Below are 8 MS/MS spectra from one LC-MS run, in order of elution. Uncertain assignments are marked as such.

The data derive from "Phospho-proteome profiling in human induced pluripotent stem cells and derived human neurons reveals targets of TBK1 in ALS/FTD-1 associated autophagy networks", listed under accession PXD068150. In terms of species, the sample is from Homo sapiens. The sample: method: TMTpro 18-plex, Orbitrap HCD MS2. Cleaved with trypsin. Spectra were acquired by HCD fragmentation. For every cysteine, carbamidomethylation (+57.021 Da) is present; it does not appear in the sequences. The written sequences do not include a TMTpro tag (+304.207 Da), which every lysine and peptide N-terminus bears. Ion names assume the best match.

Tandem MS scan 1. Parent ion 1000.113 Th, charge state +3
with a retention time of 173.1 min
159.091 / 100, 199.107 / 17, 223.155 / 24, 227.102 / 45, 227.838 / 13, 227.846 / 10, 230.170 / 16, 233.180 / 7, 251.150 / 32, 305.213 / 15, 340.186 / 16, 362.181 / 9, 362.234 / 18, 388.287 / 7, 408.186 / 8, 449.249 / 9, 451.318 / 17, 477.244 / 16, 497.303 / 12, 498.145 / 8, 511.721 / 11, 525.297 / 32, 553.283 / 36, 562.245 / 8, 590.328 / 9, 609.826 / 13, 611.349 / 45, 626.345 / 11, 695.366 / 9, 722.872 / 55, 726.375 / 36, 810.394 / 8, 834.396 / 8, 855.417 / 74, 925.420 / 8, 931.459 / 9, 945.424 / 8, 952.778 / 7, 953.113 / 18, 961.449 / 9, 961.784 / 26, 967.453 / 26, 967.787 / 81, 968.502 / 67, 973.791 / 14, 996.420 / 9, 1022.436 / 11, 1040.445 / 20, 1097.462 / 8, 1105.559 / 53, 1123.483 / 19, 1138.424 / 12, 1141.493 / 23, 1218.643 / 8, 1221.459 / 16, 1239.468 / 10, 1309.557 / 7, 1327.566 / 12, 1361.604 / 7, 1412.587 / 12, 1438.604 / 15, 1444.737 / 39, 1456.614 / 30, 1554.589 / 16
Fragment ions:
* 451.318 = y1 +K
* 611.349 = y2 +C
* 726.375 = y3 +D
* 855.417 = y4 +E
* 968.502 = y5 +L
* 1105.559 = y6 +H
* 553.283 = y6++
* 1218.643 = y7 +I
* 609.826 = y7++
* 1444.737 = y9 +PE
* 722.872 = y9++
* 362.234 = b1 +G
* 525.297 = b2 +Y
* 626.345 = b3 +T
* 1138.424 = b7
* 1239.468 = b8 +T
* 1554.589 = b10 +WE
* 695.366 = b4-H3PO4
* 810.394 = b5-H3PO4
* 925.420 = b6-H3PO4
* 1040.445 = b7-H3PO4
* 1141.493 = b8-H3PO4
* 1221.459 = b8-H2O
* 1327.566 = b9-H3PO4
* 1456.614 = b10-H3PO4
* 497.303 = a2
* 967.453 = precursor-H3PO4+++
* 199.107 = int(EP-CO)
* 223.155 = int(IH-CO)
* 227.102 = int(EP)
* 251.150 = int(IH)
* 340.186 = int(PEI)
* 477.244 = int(PEIH)
* 590.328 = int(PEIHL)
* 159.091 = imm. W
* 305.213 = cleaved tag
* 967.787 = precursor-H3PO4+++ iso1
Putative peptide: GYTS[+79.9663]DDDTWEPEIHLEDCK (98%)
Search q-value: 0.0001 | Residues whose order the peaks leave open: S4-D7, W9-E10, P11-E12

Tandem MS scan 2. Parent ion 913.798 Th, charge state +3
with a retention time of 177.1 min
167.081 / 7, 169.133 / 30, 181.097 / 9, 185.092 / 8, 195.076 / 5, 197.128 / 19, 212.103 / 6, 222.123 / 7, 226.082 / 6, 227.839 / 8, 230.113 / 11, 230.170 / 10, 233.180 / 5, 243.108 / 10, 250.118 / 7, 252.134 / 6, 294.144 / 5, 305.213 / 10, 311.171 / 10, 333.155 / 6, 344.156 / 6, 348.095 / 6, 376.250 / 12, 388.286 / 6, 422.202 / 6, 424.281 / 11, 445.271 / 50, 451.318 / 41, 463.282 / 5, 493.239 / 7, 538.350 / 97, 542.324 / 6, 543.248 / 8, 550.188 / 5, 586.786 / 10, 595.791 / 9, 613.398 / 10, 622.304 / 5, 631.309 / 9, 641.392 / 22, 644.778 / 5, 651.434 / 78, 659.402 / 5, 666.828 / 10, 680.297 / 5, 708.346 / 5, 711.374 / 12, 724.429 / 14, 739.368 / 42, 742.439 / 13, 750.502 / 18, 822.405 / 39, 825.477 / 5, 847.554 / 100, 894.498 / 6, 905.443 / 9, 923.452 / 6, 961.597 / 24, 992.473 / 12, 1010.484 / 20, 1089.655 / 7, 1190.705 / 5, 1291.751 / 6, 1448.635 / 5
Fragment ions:
* 451.318 = y1 +K
* 538.350 = y2 +S
* 651.434 = y3 +L
* 750.502 = y4 +V
* 847.554 = y5 +P
* 424.281 = y5++
* 961.597 = y6 +N
* 1089.655 = y7 +Q
* 1190.705 = y8 +T
* 1291.751 = y9 +T
* 376.250 = b1 +A
* 543.248 = b2 +S[+79.9663]
* 739.368 = b4 +PV
* 1448.635 = b11
* 445.271 = b2-H3PO4
* 542.324 = b3-H3PO4
* 641.392 = b4-H3PO4
* 742.439 = b5-H3PO4
* 822.405 = b5-H2O
* 923.452 = b6-H2O
* 1010.484 = b7-H3PO4
* 711.374 = a4
* 169.133 = int(PV-CO)
* 197.128 = int(PV)
* 212.103 = int(NP)
* 230.113 = int(TQ)
* 243.108 = int(QN)
* 311.171 = int(NPV)
* 344.156 = int(TQN)
* 305.213 = cleaved tag
Putative peptide: AS[+79.9663]PVTTS[+79.9663]PTAATTQNPVLSK (80%); alternatively AS[+79.9663]PVTT[+79.9663]SPTAATTQNPVLSK (15%)

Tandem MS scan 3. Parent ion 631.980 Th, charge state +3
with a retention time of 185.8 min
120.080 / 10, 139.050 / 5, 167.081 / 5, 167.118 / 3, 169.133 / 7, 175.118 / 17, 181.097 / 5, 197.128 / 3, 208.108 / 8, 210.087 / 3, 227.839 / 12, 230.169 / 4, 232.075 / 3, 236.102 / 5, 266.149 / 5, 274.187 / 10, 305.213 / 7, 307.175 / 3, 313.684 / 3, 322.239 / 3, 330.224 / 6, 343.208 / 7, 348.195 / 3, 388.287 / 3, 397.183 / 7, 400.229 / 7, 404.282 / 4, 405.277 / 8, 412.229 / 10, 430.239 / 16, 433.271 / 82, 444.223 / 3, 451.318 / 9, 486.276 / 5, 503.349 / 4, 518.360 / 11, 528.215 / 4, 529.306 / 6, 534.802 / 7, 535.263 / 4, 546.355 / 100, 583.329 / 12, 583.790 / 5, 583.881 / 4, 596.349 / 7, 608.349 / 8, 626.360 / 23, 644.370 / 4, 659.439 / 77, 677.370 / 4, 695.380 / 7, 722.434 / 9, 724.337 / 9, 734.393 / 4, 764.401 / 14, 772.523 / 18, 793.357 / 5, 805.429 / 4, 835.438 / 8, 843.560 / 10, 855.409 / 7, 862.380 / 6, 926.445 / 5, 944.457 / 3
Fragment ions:
* 175.118 = y1 +R
* 274.187 = y2 +V
* 528.215 = y4 +SS[+79.9663]
* 724.337 = y6 +PV
* 433.271 = b1 +Q
* 546.355 = b2 +I
* 659.439 = b3 +L
* 772.523 = b4 +I
* 843.560 = b5 +A
* 343.208 = y3-H3PO4
* 430.239 = y4-H3PO4
* 529.306 = y5-H3PO4
* 626.360 = y6-H3PO4
* 313.684 = y6-H3PO4++
* 793.357 = y7-H3PO4
* 397.183 = y7-H3PO4++
* 405.277 = a1
* 518.360 = a2
* 169.133 = int(PV-CO)
* 197.128 = int(PV)
* 232.075 = int(AC)
* 305.213 = cleaved tag
Putative peptide: QILIACS[+79.9663]PVSS[+79.9663]VR (90%); alternatively QILIACS[+79.9663]PVS[+79.9663]SVR (10%)
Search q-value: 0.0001 | Residues whose order the peaks leave open: C6-S7, P8-V9, S10-S11

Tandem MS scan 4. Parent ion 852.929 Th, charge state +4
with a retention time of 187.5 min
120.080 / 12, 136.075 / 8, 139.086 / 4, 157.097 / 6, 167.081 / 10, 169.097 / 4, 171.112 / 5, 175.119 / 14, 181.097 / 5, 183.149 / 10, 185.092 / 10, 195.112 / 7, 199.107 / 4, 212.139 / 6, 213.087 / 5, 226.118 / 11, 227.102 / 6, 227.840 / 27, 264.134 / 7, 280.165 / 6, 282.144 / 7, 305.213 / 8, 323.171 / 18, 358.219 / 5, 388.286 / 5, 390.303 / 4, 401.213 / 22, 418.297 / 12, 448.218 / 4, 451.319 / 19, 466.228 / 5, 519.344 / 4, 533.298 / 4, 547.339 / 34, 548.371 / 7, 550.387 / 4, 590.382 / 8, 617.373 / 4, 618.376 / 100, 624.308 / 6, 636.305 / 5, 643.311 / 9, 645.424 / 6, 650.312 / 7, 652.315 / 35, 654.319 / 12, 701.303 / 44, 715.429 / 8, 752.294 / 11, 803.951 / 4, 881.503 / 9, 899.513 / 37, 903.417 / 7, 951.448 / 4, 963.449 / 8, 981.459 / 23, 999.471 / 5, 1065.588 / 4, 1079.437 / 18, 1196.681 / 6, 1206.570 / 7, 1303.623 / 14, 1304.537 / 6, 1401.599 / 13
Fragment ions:
* 175.119 = y1 +R
* 401.213 = y3 +PE
* 752.294 = y6 +PSS[+79.9663]
* 1079.437 = y9 +PTE
* 1304.537 = y11 +PQ
* 1401.599 = y12 +P
* 701.303 = y12++
* 418.297 = b1 +L
* 547.339 = b2 +E
* 618.376 = b3 +A
* 715.429 = b4 +P
* 899.513 = b6 +PS
* 1196.681 = b9 +PSL
* 654.319 = y6-H3PO4
* 981.459 = y9-H3PO4
* 1206.570 = y11-H3PO4
* 1303.623 = y12-H3PO4
* 652.315 = y12-H3PO4++
* 881.503 = b6-H2O
* 1065.588 = b8-H2O
* 390.303 = a1
* 519.344 = a2
* 590.382 = a3
* 157.097 = int(PS-CO)
* 167.081 = int(PS-H2O)
* 169.097 = int(AP)
* 171.112 = int(LG)
* 181.097 = int(PT-H2O)
* 185.092 = int(PS)
* 195.112 = int(PP)
* 199.107 = int(PT)
* 226.118 = int(PQ)
* 227.102 = int(EP)
* 264.134 = int(PPS-H2O)
* 282.144 = int(PPS)
* 323.171 = int(PPQ)
* 466.228 = int(PPSPS)
* 650.312 = int(PPQPTE)
* 305.213 = cleaved tag
Putative peptide: LEAPPSPSLGSGLGTEPLPPQPTEPSS[+79.9663]PER (75%); alternatively LEAPPSPSLGSGLGTEPLPPQPTEPS[+79.9663]SPER (15%)

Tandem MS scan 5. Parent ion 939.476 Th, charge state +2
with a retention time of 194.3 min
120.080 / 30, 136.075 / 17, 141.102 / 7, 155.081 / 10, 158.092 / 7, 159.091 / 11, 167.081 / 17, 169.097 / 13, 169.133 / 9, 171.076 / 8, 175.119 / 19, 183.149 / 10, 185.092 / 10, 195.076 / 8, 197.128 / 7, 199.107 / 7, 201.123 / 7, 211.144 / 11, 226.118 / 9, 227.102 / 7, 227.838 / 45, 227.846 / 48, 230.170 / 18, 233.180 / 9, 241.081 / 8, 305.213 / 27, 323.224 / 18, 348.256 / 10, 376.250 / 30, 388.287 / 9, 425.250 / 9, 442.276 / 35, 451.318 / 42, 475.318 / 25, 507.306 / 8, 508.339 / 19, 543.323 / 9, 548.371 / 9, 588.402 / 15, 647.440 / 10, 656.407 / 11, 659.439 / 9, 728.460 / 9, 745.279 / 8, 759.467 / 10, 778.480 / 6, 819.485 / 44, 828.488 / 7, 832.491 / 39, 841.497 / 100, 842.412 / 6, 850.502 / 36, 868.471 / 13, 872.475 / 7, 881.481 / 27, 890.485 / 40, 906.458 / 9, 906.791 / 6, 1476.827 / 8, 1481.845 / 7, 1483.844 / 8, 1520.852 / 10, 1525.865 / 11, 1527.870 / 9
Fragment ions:
* 175.119 = y1 +R
* 442.276 = y4 +PLG
* 543.323 = y5 +T
* 656.407 = y6 +L
* 376.250 = b1 +A
* 475.318 = b2 +V
* 588.402 = b3 +L
* 659.439 = b4 +A
* 158.092 = y1-NH3
* 425.250 = y4-NH3
* 728.460 = b5-H3PO4
* 348.256 = a1
* 890.485 = precursor-H3PO4++
* 305.213 = cleaved tag
Putative peptide: AVLAS[+79.9663]QTS[+79.9663]LTPLGR (55%); alternatively AVLAS[+79.9663]QT[+79.9663]SLTPLGR (35%); alternatively AVLASQT[+79.9663]S[+79.9663]LTPLGR (10%)

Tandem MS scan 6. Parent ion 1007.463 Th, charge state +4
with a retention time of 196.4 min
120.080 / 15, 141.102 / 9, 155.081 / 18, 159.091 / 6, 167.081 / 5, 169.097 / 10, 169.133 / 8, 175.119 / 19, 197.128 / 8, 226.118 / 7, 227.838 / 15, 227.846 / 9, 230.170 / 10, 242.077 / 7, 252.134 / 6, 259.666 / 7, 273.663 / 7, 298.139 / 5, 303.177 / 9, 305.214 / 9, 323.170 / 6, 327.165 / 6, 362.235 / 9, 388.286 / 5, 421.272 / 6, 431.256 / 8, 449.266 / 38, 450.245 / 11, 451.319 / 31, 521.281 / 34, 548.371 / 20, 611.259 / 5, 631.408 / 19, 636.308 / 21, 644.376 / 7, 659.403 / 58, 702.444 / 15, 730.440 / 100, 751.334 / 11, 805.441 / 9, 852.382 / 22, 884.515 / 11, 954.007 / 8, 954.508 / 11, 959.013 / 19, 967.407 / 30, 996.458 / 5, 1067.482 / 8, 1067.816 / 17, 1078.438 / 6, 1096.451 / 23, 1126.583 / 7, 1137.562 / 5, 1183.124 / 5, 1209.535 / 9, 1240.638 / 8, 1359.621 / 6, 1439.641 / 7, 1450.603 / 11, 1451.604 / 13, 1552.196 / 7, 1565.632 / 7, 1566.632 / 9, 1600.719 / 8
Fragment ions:
* 175.119 = y1 +R
* 303.177 = y2 +Q
* 450.245 = y3 +F
* 521.281 = y4 +A
* 636.308 = y5 +D
* 751.334 = y6 +D
* 852.382 = y7 +T
* 967.407 = y8 +D
* 1096.451 = y9 +E
* 1209.535 = y10 +L
* 362.235 = b1 +G
* 449.266 = b2 +S
* 659.403 = b4 +PL
* 730.440 = b5 +A
* 884.515 = b7 +PG
* 805.441 = b14++
* 954.007 = b17++ +PAE
* 1078.438 = y9-H2O
* 1450.603 = y13-H3PO4
* 1565.632 = y14-H3PO4
* 431.256 = b2-H2O
* 421.272 = a2
* 631.408 = a4
* 702.444 = a5
* 141.102 = int(AP-CO)
* 155.081 = int(PG)
* 169.097 = int(AP)
* 226.118 = int(APG)
* 252.134 = int(PGP)
* 298.139 = int(PAE)
* 323.170 = int(APGP)
* 120.080 = imm. F
* 159.091 = imm. W
* 305.214 = cleaved tag
* 954.508 = b17++ iso1
* 1451.604 = y13-H3PO4 iso1
* 1566.632 = y14-H3PO4 iso1
Putative peptide: GSPLAPGPACGALRPAEWGTLDGS[+79.9663]DLEDTDDAFQR (95%); alternatively GSPLAPGPACGALRPAEWGT[+79.9663]LDGSDLEDTDDAFQR (5%)
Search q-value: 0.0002 | Residues whose order the peaks leave open: P3-L4, P6-G7, P8-R14, P15-E17, W18-D25

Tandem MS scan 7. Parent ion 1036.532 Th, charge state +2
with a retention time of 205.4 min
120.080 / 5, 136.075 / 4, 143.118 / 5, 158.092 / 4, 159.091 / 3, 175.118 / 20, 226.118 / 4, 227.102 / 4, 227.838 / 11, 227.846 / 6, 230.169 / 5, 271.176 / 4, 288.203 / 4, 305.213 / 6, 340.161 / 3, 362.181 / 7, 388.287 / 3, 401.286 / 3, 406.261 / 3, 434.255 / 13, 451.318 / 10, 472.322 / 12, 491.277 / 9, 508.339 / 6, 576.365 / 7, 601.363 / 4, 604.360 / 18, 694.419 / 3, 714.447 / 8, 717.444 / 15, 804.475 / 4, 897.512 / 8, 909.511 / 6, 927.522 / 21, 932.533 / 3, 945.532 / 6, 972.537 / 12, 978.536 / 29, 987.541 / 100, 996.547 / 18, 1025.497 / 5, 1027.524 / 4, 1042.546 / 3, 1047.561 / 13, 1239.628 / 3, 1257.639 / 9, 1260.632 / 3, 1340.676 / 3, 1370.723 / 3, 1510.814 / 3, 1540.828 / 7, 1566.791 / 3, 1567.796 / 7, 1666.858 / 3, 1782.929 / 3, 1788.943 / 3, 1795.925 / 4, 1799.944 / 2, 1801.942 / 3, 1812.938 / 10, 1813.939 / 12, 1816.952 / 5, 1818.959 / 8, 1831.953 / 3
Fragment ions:
* 175.118 = y1 +R
* 288.203 = y2 +L
* 401.286 = y3 +L
* 472.322 = y4 +A
* 601.363 = y5 +E
* 714.447 = y6 +L
* 1025.497 = y9 +GSS[+79.9663]
* 434.255 = b1 +E
* 491.277 = b2 +G
* 604.360 = b3 +L
* 717.444 = b4 +I
* 804.475 = b5 +S
* 932.533 = b6 +Q
* 1047.561 = b7 +D
* 158.092 = y1-NH3
* 271.176 = y2-NH3
* 927.522 = y9-H3PO4
* 1042.546 = y10-H3PO4
* 1257.639 = y12-H3PO4
* 1370.723 = y13-H3PO4
* 1540.828 = y15-H3PO4
* 1260.632 = b10-H3PO4
* 406.261 = a1
* 576.365 = a3
* 987.541 = precursor-H3PO4++
* 1027.524 = precursor-H2O++
* 305.213 = cleaved tag
Putative peptide: EGLISQDGSS[+79.9663]LEALLR (55%); alternatively EGLISQDGS[+79.9663]SLEALLR (40%)

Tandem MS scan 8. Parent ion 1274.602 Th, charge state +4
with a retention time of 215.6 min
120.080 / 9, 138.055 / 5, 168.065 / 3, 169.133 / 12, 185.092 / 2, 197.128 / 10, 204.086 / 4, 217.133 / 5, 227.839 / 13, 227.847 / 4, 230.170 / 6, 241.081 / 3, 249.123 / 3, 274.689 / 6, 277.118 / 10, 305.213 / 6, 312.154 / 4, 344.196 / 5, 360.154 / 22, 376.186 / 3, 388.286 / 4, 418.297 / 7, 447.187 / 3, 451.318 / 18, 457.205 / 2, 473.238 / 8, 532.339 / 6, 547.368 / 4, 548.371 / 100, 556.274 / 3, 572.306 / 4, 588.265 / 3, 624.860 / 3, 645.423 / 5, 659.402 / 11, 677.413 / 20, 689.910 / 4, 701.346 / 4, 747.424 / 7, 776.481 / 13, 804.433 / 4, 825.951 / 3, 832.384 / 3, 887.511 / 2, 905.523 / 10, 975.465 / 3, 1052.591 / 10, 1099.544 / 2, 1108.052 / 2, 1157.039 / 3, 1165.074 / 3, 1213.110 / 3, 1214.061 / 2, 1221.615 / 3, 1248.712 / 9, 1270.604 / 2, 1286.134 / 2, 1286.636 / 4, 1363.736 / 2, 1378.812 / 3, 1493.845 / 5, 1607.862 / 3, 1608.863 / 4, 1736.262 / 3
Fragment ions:
* 451.318 = y1 +K
* 548.371 = y2 +P
* 274.689 = y2++
* 677.413 = y3 +E
* 776.481 = y4 +V
* 905.523 = y5 +E
* 1052.591 = y6 +F
* 1248.712 = y8 +PV
* 624.860 = y8++
* 1363.736 = y9 +D
* 1607.862 = y11 +PF
* 804.433 = y11++
* 418.297 = b1 +L
* 532.339 = b2 +N
* 645.423 = b3 +L
* 1378.812 = b7
* 689.910 = b7++
* 1493.845 = b8 +D
* 747.424 = b8++
* 975.465 = b12++
* 1157.039 = b15++ +SFE
* 1214.061 = b16++ +N
* 1270.604 = b17++ +L
* 659.402 = y3-H2O
* 887.511 = y5-H2O
* 1108.052 = b15-H3PO4++
* 1165.074 = b16-H3PO4++
* 1221.615 = b17-H3PO4++
* 1286.134 = b18-H3PO4++
* 1736.262 = b26-NH3++
* 169.133 = int(PV-CO)
* 185.092 = int(SP)
* 197.128 = int(PV)
* 249.123 = int(FE-CO)
* 277.118 = int(FE)
* 312.154 = int(DPV)
* 344.196 = int(PVF)
* 360.154 = int(PFD)
* 376.186 = int(VFE)
* 447.187 = int(SPFD)
* 457.205 = int(PFDP)
* 473.238 = int(PVFE)
* 556.274 = int(PFDPV)
* 572.306 = int(PVFEV)
* 701.346 = int(PVFEVE)
* 120.080 = imm. F
* 305.213 = cleaved tag
* 1286.636 = b18-H3PO4++ iso1
* 1608.863 = y11 iso1
Putative peptide: LNLGKEDDSS[+79.9663]SDSFENLEEESNESGSPFDPVFEVEPK (35%); alternatively LNLGKEDDS[+79.9663]SSDSFENLEEESNESGSPFDPVFEVEPK (30%); alternatively LNLGKEDDSSS[+79.9663]DSFENLEEESNESGSPFDPVFEVEPK (25%); alternatively LNLGKEDDSSSDS[+79.9663]FENLEEESNESGSPFDPVFEVEPK (10%)